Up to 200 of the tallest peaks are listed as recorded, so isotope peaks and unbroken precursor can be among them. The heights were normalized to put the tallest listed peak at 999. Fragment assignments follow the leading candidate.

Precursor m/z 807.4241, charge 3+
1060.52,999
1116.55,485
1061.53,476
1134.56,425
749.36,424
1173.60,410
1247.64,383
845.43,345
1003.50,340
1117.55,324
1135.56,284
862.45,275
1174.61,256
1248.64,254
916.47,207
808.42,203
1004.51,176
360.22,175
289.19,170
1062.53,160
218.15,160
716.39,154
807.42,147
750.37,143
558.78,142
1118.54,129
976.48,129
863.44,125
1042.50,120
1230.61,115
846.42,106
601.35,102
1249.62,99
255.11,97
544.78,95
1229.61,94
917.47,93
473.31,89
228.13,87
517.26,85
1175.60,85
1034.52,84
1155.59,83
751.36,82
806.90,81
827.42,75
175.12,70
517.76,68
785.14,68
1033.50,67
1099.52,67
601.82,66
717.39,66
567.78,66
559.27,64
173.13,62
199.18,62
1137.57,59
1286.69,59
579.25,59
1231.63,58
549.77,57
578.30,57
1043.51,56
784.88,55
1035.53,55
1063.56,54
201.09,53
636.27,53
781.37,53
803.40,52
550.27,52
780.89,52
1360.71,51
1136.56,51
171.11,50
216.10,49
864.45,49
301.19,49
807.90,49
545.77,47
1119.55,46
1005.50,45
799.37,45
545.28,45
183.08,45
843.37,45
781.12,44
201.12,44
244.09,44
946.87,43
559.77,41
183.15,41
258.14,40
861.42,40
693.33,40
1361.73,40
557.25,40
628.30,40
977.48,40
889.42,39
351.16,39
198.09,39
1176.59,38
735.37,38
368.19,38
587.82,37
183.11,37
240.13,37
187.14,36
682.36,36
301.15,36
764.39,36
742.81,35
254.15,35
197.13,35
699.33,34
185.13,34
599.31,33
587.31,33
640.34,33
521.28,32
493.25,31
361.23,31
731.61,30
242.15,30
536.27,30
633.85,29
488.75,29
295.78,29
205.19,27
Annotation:
m/z 1060.52: y11
m/z 1116.55: b11-H2O
m/z 1061.53: y11 isotope
m/z 1134.56: b11
m/z 749.36: b7
m/z 1173.60: y12
m/z 1247.64: b12
m/z 845.43: y8
m/z 1003.50: y10
m/z 1117.55: b11-H2O isotope
m/z 1135.56: b11 isotope
m/z 862.45: b8
m/z 1174.61: y12 isotope
m/z 1248.64: b12 isotope
m/z 916.47: y9
m/z 1004.51: y10 isotope
m/z 360.22: y4
m/z 289.19: y3
m/z 1062.53: y11 2nd isotope
m/z 218.15: y2
m/z 716.39: y7
m/z 807.42: parent³⁺
m/z 750.37: b7 isotope
m/z 558.78: b11-H2O²⁺
m/z 976.48: b9
m/z 1042.50: y11-H2O
m/z 1230.61: b12-NH3
m/z 1229.61: b12-H2O
m/z 473.31: y5
m/z 228.13: internal-LN
m/z 517.26: b10²⁺
m/z 1034.52: b10 isotope
m/z 1155.59: y12-H2O
m/z 827.42: y8-H2O
m/z 517.76: b10²⁺ isotope
m/z 1033.50: b10
m/z 717.39: y7 isotope
m/z 567.78: b11²⁺
m/z 559.27: b11-NH3²⁺
m/z 1137.57: b23²⁺
m/z 1286.69: y13
m/z 579.25: b5
m/z 578.30: y12-H2O²⁺
m/z 1043.51: y11-H2O isotope
m/z 1035.53: b10 2nd isotope
m/z 201.09: internal-AE
m/z 636.27: b6
m/z 1360.71: b13
m/z 1136.56: b11 2nd isotope
m/z 171.11: internal-GI
m/z 216.10: b4-NH3²⁺
m/z 301.19: y6²⁺
m/z 183.08: internal-AE-H2O
m/z 201.12: y2-NH3
m/z 244.09: internal-DQ
m/z 559.77: b11-NH3²⁺ isotope
m/z 258.14: internal-IGS
m/z 977.48: b9 isotope
m/z 240.13: internal-IGS-H2O
m/z 301.15: b3
m/z 185.13: internal-LA
m/z 587.31: y12²⁺
m/z 493.25: y10-H2O²⁺
m/z 361.23: y4 isotope
m/z 488.75: b9²⁺
Peptide candidates: {"KGDFMGILNGTIIGSAEDQLAAAK": "very strong"}
Modified residues: none
Chemical formula: C105H174N28O35S
Bonds covered: 20 of 23
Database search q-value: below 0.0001
Measured neutral mass: 2419.250 Da

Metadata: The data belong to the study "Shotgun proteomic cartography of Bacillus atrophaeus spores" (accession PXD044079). Taxonomy: Bacillus atrophaeus ATCC 9372. Sample details: strain: ATCC 9372; material: spores; extract: SDS-PAGE single band, trypsin digest. Cleaved with trypsin. Measured on Q Exactive HF.